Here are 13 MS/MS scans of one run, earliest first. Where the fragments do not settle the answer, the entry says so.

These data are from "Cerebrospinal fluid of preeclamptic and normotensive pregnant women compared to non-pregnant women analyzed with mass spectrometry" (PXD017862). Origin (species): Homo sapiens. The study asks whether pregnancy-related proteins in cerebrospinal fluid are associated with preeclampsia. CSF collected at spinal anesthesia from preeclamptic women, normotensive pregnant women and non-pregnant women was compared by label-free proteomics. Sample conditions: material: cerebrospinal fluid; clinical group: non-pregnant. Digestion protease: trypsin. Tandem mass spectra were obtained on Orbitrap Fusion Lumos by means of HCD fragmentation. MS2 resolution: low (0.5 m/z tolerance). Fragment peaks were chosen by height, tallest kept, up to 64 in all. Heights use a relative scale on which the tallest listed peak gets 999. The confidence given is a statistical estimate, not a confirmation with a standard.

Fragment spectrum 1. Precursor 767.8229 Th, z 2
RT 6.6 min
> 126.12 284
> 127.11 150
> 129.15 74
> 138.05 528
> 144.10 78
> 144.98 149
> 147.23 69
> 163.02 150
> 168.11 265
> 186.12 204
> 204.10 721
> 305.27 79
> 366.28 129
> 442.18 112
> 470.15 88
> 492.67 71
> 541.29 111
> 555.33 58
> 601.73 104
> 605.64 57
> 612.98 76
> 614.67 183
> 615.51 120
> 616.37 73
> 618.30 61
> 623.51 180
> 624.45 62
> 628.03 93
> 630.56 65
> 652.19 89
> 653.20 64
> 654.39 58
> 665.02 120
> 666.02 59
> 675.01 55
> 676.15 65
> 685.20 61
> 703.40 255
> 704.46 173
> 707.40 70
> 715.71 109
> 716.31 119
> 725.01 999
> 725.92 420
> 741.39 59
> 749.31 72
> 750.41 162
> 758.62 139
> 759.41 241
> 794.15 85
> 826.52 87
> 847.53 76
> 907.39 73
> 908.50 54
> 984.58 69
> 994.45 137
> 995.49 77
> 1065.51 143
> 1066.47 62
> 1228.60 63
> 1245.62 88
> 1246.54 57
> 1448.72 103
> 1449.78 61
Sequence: C(cam)N(deam)GHASLC(cam)NTNTGK
Estimated probability: 0.95
Labelled peaks:
129.15,y1-H2O
147.23,y1
186.12,y2-H2O
204.10,y2
305.27,y3
442.18,a4
470.15,b4
541.29,b5
601.73,y11^2
628.03,b6
630.56,y12^2
741.39,b7
758.62,precursor-H2O^2
794.15,y7
907.39,y8
908.50,y8 isotope
994.45,y9
995.49,y9 isotope
1065.51,y10
1066.47,y10 isotope

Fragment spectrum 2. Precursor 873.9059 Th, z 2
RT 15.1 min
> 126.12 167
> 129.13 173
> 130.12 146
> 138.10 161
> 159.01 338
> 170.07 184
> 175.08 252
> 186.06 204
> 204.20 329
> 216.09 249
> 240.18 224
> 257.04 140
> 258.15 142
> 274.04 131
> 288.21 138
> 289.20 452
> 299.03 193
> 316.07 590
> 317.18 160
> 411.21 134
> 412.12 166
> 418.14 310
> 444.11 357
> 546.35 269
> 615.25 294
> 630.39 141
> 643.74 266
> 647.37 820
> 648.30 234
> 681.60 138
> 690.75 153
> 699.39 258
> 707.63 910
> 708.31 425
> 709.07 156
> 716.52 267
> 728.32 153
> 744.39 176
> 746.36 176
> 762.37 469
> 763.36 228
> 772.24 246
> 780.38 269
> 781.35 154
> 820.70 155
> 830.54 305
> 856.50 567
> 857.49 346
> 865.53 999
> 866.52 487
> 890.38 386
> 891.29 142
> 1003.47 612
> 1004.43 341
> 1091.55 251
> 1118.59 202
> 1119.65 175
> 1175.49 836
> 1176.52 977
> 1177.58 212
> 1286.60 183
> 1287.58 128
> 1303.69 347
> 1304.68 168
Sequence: WQ(deam)QQGDLQDTKENR
Estimated probability: 0.95
Labelled peaks:
175.08,y1
288.21,a2
289.20,y2
299.03,b2-NH3
316.07,b2
418.14,y3
444.11,b3
546.35,y4
630.39,y5-NH3
647.37,y5
648.30,y5 isotope
716.52,y12^2
744.39,b6 or y6-H2O
762.37,y6
763.36,y6 isotope
890.38,y7
891.29,y7 isotope
1003.47,y8
1004.43,y8 isotope
1118.59,y9
1119.65,y9 isotope
1175.49,y10
1286.60,y11-NH3
1287.58,y11-NH3 isotope
1303.69,y11
1304.68,y11 isotope

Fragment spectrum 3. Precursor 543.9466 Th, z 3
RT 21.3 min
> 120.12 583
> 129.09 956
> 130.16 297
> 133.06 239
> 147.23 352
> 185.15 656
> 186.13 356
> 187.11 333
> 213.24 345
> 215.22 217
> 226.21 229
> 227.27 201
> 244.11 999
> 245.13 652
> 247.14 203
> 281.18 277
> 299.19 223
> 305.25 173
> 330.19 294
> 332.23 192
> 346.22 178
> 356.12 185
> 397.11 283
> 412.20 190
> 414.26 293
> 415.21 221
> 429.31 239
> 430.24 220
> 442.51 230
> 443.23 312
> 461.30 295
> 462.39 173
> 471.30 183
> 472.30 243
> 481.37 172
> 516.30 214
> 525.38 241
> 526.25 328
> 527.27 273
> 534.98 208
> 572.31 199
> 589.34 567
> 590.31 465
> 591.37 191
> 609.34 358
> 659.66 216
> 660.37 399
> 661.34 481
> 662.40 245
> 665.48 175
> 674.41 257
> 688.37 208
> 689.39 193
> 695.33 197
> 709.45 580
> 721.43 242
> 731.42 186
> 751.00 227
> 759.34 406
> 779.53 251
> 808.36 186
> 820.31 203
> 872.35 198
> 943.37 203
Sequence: LQREHRDHQWPK
Estimated probability: 0.85
Labelled peaks:
129.09,y1-H2O
147.23,y1
226.21,y2-H2O
244.11,y2
695.33,y5
759.34,y11^2
820.31,b6

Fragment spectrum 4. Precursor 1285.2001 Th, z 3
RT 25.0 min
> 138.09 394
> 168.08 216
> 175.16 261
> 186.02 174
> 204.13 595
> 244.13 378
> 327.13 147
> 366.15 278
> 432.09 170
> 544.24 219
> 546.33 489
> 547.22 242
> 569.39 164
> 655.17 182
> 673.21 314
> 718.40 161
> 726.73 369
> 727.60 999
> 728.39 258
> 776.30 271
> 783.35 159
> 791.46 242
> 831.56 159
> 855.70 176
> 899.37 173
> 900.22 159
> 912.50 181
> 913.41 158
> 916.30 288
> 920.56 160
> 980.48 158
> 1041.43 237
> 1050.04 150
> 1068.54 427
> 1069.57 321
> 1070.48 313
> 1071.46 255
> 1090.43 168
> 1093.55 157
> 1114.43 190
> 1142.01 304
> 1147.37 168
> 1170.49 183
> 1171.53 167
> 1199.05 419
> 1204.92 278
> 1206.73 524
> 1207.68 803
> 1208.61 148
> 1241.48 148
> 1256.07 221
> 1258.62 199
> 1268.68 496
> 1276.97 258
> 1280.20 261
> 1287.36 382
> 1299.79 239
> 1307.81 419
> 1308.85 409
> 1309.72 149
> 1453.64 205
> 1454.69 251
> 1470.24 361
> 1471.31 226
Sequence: DQGNQ(deam)EQDPNISNGEEEEEKEPGEVGTHNDN(deam)QER
Estimated probability: 0.30
Competing matches: DQGNQ(deam)EQDPNISNGEEEEEKEPGEVGTHN(deam)DNQER, 0.20; DQGN(deam)QEQDPNISNGEEEEEKEPGEVGTHNDN(deam)QER, 0.20; DQGN(deam)QEQDPNISNGEEEEEKEPGEVGTHN(deam)DNQER, 0.10
The doubt is over which residue is modified.
Labelled peaks under the best match:
175.16,y1
244.13,b2
432.09,y3
544.24,b5
547.22,y4
655.17,b6-H2O
673.21,b6
727.60,y13^2
776.30,y6
899.37,b8-NH3
913.41,y7
916.30,b8
920.56,y16^2
1071.46,y9
1114.43,y19^2
1147.37,y30^3
1170.49,y10
1171.53,y10 isotope
1206.73,y21^2
1307.81,y23^2
1453.64,y13

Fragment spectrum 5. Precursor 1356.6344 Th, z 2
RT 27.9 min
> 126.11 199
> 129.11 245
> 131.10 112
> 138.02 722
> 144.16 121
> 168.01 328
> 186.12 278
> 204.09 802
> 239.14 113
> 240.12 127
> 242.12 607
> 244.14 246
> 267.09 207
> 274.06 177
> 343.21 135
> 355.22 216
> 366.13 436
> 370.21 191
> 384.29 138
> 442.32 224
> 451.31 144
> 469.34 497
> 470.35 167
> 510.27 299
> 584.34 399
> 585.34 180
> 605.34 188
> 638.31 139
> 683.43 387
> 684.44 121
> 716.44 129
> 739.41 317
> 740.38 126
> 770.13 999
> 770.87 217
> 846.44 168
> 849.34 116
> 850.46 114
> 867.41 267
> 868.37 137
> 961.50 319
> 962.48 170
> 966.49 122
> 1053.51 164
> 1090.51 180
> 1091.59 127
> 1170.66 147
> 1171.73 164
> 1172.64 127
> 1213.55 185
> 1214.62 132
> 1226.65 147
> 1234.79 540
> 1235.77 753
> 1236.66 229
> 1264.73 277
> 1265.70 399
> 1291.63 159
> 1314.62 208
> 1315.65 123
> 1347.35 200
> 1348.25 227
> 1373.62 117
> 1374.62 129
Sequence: IQKVDVYDEGSYTC(cam)SVQTQHEPK with an M+1 precursor
Estimated probability: 0.99
Labelled peaks:
129.11,y1-H2O
242.12,b2
244.14,y2
355.22,y3-H2O
370.21,b3
451.31,b4-H2O
469.34,b4
470.35,b4 isotope
510.27,y4
584.34,b5
585.34,b5 isotope
638.31,y5
683.43,b6
684.44,b6 isotope
739.41,y6
740.38,y6 isotope
846.44,b7
867.41,y7
868.37,y7 isotope
961.50,b8
962.48,b8 isotope
966.49,y8
1053.51,y9
1090.51,b9
1091.59,b9 isotope
1171.73,y20^2
1213.55,y10
1214.62,y10 isotope
1234.79,b21^2 or b11
1235.77,y21^2
1314.62,y11
1315.65,y11 isotope
1347.35,precursor-H2O^2

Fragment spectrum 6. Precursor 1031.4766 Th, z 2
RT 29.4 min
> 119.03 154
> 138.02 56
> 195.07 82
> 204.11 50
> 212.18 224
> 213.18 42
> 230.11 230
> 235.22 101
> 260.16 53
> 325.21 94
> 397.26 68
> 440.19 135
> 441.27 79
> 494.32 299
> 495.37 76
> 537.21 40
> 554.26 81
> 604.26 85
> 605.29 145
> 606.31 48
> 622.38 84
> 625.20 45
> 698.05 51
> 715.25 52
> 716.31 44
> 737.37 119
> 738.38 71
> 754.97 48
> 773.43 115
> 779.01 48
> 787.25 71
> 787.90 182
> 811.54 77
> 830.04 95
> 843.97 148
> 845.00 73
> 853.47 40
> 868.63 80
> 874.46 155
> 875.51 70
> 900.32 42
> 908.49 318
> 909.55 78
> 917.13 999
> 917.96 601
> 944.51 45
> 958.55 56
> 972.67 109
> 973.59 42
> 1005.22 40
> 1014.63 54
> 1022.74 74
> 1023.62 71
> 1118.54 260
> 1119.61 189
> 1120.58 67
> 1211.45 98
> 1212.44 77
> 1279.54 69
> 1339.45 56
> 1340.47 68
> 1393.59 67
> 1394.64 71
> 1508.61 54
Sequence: TQPNLDN(deam)C(cam)PFHDQPHLK
Estimated probability: 0.60
Competing matches: TQPNLDNC(cam)PFHDQ(deam)PHLK, 0.10
The doubt is over which residue is modified.
Labelled peaks under the best match:
212.18,b2-H2O
230.11,b2
260.16,y2
397.26,y3
494.32,y4
495.37,y4 isotope
537.21,b5-NH3
554.26,b5
604.26,y5-H2O
605.29,y5-NH3
606.31,y5-NH3 isotope
622.38,y5
737.37,y6
738.38,y6 isotope
754.97,y12^2
811.54,y13^2
868.63,y14^2
874.46,y7
875.51,y7 isotope
917.13,y15^2
944.51,b8
1118.54,y9
1119.61,y9 isotope
1393.59,y11
1394.64,y11 isotope
1508.61,y12

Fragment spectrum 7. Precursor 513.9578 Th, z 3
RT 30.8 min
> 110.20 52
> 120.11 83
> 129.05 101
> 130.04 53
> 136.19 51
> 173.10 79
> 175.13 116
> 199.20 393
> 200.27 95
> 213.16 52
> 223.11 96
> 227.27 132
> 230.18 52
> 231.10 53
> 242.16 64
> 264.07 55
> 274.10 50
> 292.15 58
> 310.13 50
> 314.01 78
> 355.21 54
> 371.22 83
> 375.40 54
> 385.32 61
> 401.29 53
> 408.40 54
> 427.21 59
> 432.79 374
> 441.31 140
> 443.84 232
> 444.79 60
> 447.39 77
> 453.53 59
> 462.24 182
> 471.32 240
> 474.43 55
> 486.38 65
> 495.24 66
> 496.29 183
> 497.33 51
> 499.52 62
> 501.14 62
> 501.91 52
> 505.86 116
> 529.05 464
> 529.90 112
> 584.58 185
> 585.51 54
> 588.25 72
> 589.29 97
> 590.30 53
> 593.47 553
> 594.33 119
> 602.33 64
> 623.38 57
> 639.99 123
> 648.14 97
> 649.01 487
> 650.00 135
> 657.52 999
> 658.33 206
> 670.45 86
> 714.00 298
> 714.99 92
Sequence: LLQQ(deam)GLAQVEAGRR
Estimated probability: 0.50
Competing matches: LLQQGLAQ(deam)VEAGRR, 0.35
The doubt is over which residue is modified.
Labelled peaks under the best match:
175.13,y1
199.20,a2
227.27,b2
355.21,b3
371.22,y3-NH3
408.40,y7^2
441.31,y4-H2O
443.84,y8^2
529.05,y10^2
588.25,y5
593.47,y11^2
657.52,y12^2
670.45,y6-NH3
714.00,y13^2

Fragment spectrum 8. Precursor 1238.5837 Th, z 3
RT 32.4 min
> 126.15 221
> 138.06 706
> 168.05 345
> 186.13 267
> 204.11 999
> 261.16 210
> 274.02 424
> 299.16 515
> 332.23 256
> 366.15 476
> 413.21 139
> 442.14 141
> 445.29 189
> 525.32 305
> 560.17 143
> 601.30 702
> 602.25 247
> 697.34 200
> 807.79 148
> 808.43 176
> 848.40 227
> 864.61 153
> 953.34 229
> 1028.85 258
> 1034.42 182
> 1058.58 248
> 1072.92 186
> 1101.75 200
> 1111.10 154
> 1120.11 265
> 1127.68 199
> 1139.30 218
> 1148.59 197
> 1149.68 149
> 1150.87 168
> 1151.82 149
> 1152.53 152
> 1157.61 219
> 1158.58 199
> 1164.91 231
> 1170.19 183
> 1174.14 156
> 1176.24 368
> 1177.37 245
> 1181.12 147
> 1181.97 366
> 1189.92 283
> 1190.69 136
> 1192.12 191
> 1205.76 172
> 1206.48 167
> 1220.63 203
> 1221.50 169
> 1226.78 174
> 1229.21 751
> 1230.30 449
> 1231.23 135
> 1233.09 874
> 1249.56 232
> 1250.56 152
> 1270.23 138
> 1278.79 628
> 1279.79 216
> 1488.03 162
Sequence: VAQLEAQC(cam)QEPC(cam)KDTVQIHDITGKDC(cam)QDIANK with an M+1 precursor
Estimated probability: 0.80
Labelled peaks:
261.16,y2
299.16,b3
332.23,y3
445.29,y4
560.17,y5
807.79,y14^2
848.40,y7
864.61,y15^2
1148.59,y10
1149.68,y10 isotope
1157.61,b10
1158.58,b10 isotope
1176.24,b20^2
1181.97,y30^3
1189.92,b31^3
1249.56,y11
1250.56,y11 isotope
1278.79,y22^2

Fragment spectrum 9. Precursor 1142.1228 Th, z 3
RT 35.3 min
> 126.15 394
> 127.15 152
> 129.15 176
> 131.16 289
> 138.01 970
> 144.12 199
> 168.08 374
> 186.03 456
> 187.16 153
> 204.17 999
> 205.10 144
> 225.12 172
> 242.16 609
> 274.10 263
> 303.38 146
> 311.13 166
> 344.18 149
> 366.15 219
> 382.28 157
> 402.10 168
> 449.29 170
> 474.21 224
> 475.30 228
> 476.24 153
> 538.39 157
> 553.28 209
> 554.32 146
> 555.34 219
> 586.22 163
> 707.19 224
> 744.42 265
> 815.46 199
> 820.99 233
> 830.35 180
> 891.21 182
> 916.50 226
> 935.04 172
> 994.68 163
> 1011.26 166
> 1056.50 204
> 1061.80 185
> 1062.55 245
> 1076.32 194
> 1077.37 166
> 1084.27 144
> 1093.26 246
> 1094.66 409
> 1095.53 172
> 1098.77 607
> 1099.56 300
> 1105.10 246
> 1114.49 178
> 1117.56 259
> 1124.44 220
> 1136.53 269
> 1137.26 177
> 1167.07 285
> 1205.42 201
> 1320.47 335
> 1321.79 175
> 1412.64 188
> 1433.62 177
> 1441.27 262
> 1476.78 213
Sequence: IQC(cam)AAGYEQSEHN(deam)VC(cam)QDIDEC(cam)TAGTHNC(cam)R
Estimated probability: 0.50
Competing matches: IQC(cam)AAGYEQSEHNVC(cam)Q(deam)DIDEC(cam)TAGTHNC(cam)R, 0.40; IQC(cam)AAGYEQ(deam)SEHNVC(cam)QDIDEC(cam)TAGTHNC(cam)R, 0.05
The doubt is over which residue is modified.
Labelled peaks under the best match:
168.08,y2^2
225.12,b2-NH3 or y3^2
242.16,b2
344.18,y5^2
402.10,b3
449.29,y3
586.22,y4
744.42,y6
815.46,y7
916.50,y8
1076.32,y9
1077.37,y9 isotope
1084.27,b28^3
1094.66,y18^2
1136.53,precursor-H2O^3
1205.42,y10
1320.47,y11
1412.64,y23^2
1433.62,y12
1441.27,y24^2
1476.78,y25^2

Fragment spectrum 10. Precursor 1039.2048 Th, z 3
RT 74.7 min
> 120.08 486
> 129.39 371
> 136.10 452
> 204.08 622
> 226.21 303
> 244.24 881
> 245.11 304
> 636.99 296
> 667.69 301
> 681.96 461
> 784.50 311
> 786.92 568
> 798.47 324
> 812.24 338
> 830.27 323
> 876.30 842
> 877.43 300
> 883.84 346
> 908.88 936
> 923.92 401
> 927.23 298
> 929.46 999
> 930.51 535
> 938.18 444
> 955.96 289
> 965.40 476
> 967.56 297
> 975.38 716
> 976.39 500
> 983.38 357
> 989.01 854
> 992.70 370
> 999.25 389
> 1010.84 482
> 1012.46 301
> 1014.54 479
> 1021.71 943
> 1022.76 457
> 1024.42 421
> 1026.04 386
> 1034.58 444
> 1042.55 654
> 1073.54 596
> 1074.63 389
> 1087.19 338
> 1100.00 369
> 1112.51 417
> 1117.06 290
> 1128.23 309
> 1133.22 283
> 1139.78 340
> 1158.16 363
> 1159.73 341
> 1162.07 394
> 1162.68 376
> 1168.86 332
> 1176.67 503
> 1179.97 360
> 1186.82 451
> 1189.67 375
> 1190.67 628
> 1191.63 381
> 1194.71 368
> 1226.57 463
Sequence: no peptide assigned

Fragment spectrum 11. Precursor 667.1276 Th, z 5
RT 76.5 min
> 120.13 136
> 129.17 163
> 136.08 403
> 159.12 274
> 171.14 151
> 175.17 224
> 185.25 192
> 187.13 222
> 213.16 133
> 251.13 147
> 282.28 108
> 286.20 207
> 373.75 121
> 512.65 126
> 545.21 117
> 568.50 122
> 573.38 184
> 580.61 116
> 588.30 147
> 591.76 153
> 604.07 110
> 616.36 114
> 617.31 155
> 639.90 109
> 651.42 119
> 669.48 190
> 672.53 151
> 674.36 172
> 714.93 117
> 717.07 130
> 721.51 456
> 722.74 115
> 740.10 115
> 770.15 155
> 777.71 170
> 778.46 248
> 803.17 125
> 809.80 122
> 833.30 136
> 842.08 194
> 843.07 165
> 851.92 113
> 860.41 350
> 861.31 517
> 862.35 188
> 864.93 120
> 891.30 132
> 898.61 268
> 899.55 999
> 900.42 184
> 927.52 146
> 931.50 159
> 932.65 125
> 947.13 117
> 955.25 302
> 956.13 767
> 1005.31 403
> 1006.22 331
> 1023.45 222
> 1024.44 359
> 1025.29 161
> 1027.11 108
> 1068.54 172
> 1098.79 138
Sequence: RMPC(cam)AEDYLSVVLN(deam)Q(deam)LC(cam)VLHEKTPVSDR
Estimated probability: 0.60
Labelled peaks:
129.17,a1
136.08,Y immonium
175.17,y1
545.21,b4
573.38,y5
588.30,a5
616.36,b5
674.36,y6
842.08,y14^2
860.41,b7
899.55,y15^2
931.50,y8
956.13,y16^2
1005.31,y17^2
1023.45,b8
1068.54,y9
1098.79,y19^2

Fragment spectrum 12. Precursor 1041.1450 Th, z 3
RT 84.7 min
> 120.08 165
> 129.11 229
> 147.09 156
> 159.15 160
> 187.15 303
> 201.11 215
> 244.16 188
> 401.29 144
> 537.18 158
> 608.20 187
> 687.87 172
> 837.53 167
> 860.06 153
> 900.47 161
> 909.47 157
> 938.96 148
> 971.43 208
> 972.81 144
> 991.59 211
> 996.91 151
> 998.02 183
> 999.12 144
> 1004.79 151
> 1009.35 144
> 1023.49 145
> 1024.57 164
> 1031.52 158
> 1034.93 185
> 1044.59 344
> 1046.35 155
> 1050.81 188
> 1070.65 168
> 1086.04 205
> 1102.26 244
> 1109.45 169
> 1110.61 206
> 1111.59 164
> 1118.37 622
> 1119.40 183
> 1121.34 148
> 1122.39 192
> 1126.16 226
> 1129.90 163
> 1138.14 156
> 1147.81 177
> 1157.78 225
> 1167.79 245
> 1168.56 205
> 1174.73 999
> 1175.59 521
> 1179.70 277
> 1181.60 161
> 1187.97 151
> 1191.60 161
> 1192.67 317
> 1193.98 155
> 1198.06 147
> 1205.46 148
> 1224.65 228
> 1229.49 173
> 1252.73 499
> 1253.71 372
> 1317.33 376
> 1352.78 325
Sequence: GECQAEGVLFFQGDREWFWDLATGTMK
Estimated probability: 0.90
Labelled peaks:
120.08,F immonium
129.11,y1-H2O
147.09,y1
159.15,W immonium
187.15,b2
537.18,y5
608.20,y6
971.43,y16^2
1044.59,y17^2
1050.81,b18^2
1118.37,y18^2
1174.73,y19^2
1181.60,b11
1252.73,y21^2
1317.33,y22^2
1352.78,y23^2

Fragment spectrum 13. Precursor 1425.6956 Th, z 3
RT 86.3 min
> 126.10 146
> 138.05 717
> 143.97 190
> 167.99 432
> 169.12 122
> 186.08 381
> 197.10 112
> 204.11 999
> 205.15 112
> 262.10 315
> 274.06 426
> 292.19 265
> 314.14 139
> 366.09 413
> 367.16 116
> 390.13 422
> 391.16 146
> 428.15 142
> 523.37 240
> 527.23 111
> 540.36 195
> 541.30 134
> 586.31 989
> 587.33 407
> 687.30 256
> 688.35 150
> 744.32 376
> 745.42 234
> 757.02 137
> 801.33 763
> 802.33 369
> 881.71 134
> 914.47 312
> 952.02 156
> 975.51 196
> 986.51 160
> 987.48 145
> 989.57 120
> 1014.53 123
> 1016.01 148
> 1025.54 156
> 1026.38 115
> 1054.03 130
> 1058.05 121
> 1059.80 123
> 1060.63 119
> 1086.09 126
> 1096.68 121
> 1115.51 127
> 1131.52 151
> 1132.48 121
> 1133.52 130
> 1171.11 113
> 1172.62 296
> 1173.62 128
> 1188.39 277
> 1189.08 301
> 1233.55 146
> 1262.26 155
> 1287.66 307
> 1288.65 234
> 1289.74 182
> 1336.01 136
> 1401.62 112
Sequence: QGQ(deam)IIYNWQ(deam)GAQSTQDEVAASAILTAQLDEELGGTPVQSR
Estimated probability: 0.20
Competing matches: QGQ(deam)IIYN(deam)WQGAQSTQDEVAASAILTAQLDEELGGTPVQSR, 0.10; QGQ(deam)IIYNWQGAQSTQDEVAASAILTAQLDEELGGTPVQ(deam)SR, 0.10; QGQ(deam)IIYNWQGAQ(deam)STQDEVAASAILTAQLDEELGGTPVQSR, 0.10
The doubt is over which residue is modified.
Labelled peaks under the best match:
167.99,b2-H2O
186.08,b2
262.10,y2
390.13,y3
391.16,y3 isotope
428.15,b4
586.31,y5
587.33,y5 isotope
687.30,y6
688.35,y6 isotope
744.32,y7
745.42,y7 isotope
801.33,y8
802.33,y8 isotope
914.47,y9
975.51,b17^2
986.51,b8-H2O
1025.54,y10-H2O
1026.38,y10-H2O isotope
1115.51,b9-H2O
1133.52,b9
1172.62,y11
1173.62,y11 isotope
1233.55,a11
1287.66,y12
1288.65,y12 isotope